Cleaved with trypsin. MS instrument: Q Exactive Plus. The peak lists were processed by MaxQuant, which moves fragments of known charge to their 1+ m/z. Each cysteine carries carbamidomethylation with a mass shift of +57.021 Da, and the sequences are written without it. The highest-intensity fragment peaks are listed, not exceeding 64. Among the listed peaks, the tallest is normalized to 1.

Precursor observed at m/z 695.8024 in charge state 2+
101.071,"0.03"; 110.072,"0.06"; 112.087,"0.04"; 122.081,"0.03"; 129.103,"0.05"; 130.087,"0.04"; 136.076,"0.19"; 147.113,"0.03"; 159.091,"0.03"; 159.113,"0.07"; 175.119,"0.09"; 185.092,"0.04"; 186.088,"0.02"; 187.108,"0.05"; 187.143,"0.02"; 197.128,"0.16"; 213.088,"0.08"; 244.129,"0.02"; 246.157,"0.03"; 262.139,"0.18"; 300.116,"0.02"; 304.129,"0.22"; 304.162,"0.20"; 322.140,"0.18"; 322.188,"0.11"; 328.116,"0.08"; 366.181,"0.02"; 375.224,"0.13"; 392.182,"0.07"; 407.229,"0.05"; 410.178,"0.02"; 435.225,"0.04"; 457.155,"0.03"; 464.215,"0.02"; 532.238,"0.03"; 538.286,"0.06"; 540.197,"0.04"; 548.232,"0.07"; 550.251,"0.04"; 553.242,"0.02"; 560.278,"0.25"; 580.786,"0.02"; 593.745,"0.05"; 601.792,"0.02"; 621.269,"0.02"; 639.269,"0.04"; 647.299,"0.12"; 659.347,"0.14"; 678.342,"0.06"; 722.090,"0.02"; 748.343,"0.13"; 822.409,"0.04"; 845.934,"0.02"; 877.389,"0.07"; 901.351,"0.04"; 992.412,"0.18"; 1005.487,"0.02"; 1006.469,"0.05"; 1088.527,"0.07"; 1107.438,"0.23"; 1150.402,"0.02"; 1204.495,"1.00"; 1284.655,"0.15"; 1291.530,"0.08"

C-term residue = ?
Arginine, written R.

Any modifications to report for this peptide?
None.

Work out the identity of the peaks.
- y1 +R, 175.119
- y2 +E, 304.162
- y4 +ED, 548.232
- y5 +V, 647.299
- y6 +T, 748.343
- y7 +E, 877.389
- y8 +D, 992.412
- y9 +D, 1107.438
- y10 +P, 1204.495
- y11 +S, 1291.530
- b2 +VS, 187.108
- y10-18^2, 593.745
- a2, 159.113
- internal-SP, 185.092
- internal-PD, 213.088
- internal-SPD, 300.116
- internal-PDD, 328.116
- internal-PDDE, 457.155
- imm. R-17, 112.087

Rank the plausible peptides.
#1 VSPDDETVEDER	99%

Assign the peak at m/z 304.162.
m/z 304.162 represents y2, namely the last 2 residues (ER), charge 1+.

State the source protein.
Elongation factor G 1 (fusA, Q9HWD2), residues 298 to 309.

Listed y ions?
y1, y2, y4, y5, y6, y7, y8, y9, y10 and y11.

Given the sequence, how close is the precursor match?
m/z calculated: 695.8021. Resulting error: +0.5 ppm.